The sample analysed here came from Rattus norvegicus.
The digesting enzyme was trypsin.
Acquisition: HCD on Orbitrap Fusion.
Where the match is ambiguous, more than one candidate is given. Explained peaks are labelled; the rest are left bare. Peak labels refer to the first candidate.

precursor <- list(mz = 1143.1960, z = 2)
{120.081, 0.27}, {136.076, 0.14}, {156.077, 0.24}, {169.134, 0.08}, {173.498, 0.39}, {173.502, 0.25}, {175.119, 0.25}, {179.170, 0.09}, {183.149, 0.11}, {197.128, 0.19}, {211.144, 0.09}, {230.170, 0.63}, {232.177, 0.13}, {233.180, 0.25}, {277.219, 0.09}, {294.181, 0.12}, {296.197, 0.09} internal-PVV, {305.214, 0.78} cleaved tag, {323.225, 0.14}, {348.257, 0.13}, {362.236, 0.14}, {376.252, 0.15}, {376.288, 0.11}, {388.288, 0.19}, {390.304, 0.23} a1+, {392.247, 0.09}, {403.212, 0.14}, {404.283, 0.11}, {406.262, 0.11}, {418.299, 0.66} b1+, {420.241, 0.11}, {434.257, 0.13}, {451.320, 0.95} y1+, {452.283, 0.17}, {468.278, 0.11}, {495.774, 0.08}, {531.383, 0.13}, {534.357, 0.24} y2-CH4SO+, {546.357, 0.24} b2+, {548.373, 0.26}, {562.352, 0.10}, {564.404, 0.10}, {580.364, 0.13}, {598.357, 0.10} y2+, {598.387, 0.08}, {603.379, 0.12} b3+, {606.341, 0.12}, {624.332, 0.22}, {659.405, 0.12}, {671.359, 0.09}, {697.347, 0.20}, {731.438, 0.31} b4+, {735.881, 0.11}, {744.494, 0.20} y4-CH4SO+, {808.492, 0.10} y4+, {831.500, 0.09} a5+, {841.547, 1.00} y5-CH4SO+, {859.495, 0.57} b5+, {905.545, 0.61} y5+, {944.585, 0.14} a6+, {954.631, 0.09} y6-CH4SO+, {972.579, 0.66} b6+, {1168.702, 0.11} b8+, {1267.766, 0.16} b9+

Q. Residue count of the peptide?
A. The peptide is 15 residues long.

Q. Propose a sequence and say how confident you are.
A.
1) [+304.2071]-LQGQQLPVVLPPIM[+15.9949]K[+304.2071] (confidence 0.99)